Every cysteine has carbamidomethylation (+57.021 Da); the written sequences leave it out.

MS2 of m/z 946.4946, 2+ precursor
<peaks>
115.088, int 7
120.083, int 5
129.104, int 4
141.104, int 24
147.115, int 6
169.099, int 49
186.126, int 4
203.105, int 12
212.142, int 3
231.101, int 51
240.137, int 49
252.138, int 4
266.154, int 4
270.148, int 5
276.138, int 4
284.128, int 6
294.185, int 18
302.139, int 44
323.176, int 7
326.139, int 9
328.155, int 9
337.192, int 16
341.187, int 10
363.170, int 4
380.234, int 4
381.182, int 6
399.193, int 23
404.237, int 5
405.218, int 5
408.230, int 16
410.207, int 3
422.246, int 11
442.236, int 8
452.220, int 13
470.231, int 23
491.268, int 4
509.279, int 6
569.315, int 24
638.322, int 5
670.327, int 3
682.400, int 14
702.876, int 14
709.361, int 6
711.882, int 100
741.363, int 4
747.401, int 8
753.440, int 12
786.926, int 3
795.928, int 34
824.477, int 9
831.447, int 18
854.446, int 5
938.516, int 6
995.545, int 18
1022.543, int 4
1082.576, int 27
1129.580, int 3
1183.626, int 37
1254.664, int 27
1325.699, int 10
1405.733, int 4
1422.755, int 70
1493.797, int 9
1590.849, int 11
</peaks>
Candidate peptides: {"TEAPAPAATSGNAALFQFK": "99%"}
Mods: none
Chemical formula: C85H130N22O27
Precursor error: +14.3 ppm
Share of listed intensity explained: 91%
Backbone bonds with an ion: 17 of 18
Source protein: Dihydrolipoamide acetyltransferase component of pyruvate dehydrogenase complex (RAK27_16750, A0AAW9K7Y3)
Taxon: Carnobacterium maltaromaticum
Order not shown by the fragments: T1-E2
Labelled peaks:
<peaks>
115.088, int 7 unknown
120.083, int 5 Imm-F
129.104, int 4 y1-H2O
141.104, int 24 internal AP-CO
147.115, int 6 y1
169.099, int 49 internal AP
186.126, int 4 unknown
203.105, int 12 a2
212.142, int 3 unknown
231.101, int 51 b2
240.137, int 49 internal APA
252.138, int 4 unknown
266.154, int 4 internal PAP
270.148, int 5 unknown
276.138, int 4 internal FQ
284.128, int 6 b3-H2O
294.185, int 18 y2
302.139, int 44 b3
323.176, int 7 unknown
326.139, int 9 unknown
328.155, int 9 unknown
337.192, int 16 internal APAP
341.187, int 10 internal PAAT
363.170, int 4 unknown
380.234, int 4 unknown
381.182, int 6 b4-H2O
399.193, int 23 b4
404.237, int 5 y3-H2O
405.218, int 5 y3-NH3
408.230, int 16 internal PAPAA
410.207, int 3 unknown
422.246, int 11 y3
442.236, int 8 a5
452.220, int 13 b5-H2O
470.231, int 23 b5
491.268, int 4 unknown
509.279, int 6 internal PAPAAT
569.315, int 24 y4
638.322, int 5 b7
670.327, int 3 unknown
682.400, int 14 y5
702.876, int 14 y14-H2O 2+
709.361, int 6 b8
711.882, int 100 y14 2+
741.363, int 4 unknown
747.401, int 8 y15 2+
753.440, int 12 y6
786.926, int 3 y16-H2O 2+
795.928, int 34 y16 2+
824.477, int 9 y7
831.447, int 18 y17 2+
854.446, int 5 unknown
938.516, int 6 y8
995.545, int 18 y9
1022.543, int 4 unknown
1082.576, int 27 y10
1129.580, int 3 unknown
1183.626, int 37 y11
1254.664, int 27 y12
1325.699, int 10 y13
1405.733, int 4 y14-NH3
1422.755, int 70 y14
1493.797, int 9 y15
1590.849, int 11 y16
</peaks>

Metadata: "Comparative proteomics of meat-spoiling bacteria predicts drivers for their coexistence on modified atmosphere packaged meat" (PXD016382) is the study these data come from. Proteins were cut into peptides with trypsin. Measured on Q Exactive HF-X (HCD).